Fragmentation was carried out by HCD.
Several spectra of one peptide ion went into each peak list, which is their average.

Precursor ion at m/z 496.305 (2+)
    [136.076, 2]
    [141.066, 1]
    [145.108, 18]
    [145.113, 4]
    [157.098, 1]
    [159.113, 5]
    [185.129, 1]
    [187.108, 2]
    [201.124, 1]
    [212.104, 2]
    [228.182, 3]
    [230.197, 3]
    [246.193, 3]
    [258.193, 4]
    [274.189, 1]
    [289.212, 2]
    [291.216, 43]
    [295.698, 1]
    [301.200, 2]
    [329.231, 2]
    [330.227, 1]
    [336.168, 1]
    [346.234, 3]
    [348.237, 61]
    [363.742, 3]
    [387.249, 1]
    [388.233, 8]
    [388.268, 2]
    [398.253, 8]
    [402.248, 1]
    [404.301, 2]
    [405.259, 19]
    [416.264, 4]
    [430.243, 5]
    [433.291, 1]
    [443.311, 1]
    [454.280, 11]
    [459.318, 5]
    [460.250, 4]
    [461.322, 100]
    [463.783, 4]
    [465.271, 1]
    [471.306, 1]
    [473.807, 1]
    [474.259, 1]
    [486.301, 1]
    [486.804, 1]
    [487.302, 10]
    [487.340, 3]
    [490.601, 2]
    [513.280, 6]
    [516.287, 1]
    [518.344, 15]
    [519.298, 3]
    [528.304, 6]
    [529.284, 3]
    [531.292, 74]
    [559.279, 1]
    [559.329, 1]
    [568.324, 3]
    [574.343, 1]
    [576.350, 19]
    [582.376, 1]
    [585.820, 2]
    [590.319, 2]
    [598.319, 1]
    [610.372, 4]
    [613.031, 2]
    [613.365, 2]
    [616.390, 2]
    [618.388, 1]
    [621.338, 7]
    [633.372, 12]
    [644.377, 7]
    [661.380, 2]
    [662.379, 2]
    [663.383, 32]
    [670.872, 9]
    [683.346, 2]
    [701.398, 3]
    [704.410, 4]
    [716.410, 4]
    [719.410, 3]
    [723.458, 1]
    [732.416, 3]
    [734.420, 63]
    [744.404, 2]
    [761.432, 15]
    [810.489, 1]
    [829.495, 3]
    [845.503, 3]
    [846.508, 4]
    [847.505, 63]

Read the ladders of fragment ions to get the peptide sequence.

In neutral form, the 2+ precursor at m/z 496.305 has a mass of 990.595 Da.

In the y series, reading runs from the C-terminus and begins at water plus a proton (19.018):
y1 291.216: +272.198 = K(+144.10)
y2 348.237: +57.021 = G
y3 461.322: +113.085 = L/I
y4 576.350: +115.028 = D
y5 663.383: +87.033 = S
y6 734.420: +71.037 = A
The last y ion falls 257.18 short of MH+, which corresponds to L/I with the terminal +144.10

b-ion series, N-terminus onward, starting at 1.007 (a proton):
b1 258.193: +257.186 = L/I with the terminal +144.10
b2 329.231: +71.038 = A
b3 416.264: +87.033 = S
b4 531.292: +115.028 = D
b5 644.377: +113.085 = L/I
b6 701.398: +57.021 = G
Beyond the last b ion, up to the whole peptide (MH+, less water): 272.19 = K(+144.10)

The spectrum is assigned to (itraq4)-LASDIGK(itraq4), calculated mass 990.595 Da. Note that the steps do not separate L from I.

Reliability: 0.99
Matched peaks: 145.108 = tag ion, 230.197 = a1, 258.193 = b1, 274.189 = y1-NH3, 291.216 = y1, 329.231 = b2, 330.227 = y2-H2O, 348.237 = y2, 388.268 = a3, 398.253 = b3-H2O, 416.264 = b3, 443.311 = y3-H2O, 461.322 = y3, 487.302 = precursor-H2O++, 513.280 = b4-H2O, 531.292 = b4, 559.329 = y4-NH3, 576.350 = y4, 616.390 = a5, 644.377 = b5, 663.383 = y5, 701.398 = b6, 716.410 = y6-H2O, 734.420 = y6